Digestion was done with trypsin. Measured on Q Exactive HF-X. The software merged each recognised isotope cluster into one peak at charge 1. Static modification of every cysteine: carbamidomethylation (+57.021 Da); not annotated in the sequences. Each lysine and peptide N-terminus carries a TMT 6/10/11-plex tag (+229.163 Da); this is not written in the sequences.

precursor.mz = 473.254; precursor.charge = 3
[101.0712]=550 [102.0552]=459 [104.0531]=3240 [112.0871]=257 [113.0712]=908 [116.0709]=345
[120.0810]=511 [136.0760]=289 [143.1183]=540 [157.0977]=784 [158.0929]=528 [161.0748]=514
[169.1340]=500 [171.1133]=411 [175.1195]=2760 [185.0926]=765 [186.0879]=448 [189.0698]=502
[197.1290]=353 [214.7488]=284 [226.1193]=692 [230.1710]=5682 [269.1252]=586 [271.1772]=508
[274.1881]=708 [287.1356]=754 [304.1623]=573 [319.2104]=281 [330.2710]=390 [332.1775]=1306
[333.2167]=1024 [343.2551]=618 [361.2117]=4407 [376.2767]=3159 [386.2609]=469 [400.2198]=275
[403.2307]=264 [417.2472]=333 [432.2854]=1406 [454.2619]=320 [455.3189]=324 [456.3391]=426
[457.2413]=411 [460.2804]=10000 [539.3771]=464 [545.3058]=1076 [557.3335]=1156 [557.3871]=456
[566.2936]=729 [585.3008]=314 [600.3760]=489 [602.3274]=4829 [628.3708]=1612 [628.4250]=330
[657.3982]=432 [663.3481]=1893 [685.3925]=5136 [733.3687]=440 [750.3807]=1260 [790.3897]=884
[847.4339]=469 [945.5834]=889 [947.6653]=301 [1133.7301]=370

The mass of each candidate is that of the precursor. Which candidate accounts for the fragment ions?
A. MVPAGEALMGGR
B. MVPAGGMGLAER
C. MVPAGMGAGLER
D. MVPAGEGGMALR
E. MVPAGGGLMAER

Candidate C: MVPAGMGAGLER. Per candidate, the matched b and y ions number 8 for A, 10 for B, 12 for C, 8 for D and 9 for E.

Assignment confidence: 99%
Marked peaks: 102.0552 is imm(E), 104.0531 is imm(M), 112.0871 is imm(R-NH3), 143.1183 is internal GL-CO, 158.0929 is y1-NH3, 161.0748 is internal GM-CO, 169.1340 is internal VP-CO, 171.1133 is internal GL, 175.1195 is y1, 186.0879 is internal GAG, 189.0698 is internal GM, 197.1290 is internal VP, 226.1193 is internal PAG, 230.1710 is whole tag, 287.1356 is y2-NH3, 304.1623 is y2, 333.2167 is a1, 361.2117 is b1, 400.2198 is y3-NH3, 417.2472 is y3, 432.2854 is a2, 457.2413 is y4-NH3, 460.2804 is b2, 545.3058 is y5, 557.3335 is b3, 585.3008 is y6-NH3, 600.3760 is a4, 602.3274 is y6, 628.3708 is b4, 657.3982 is a5, 685.3925 is b5, 733.3687 is y7, 790.3897 is y8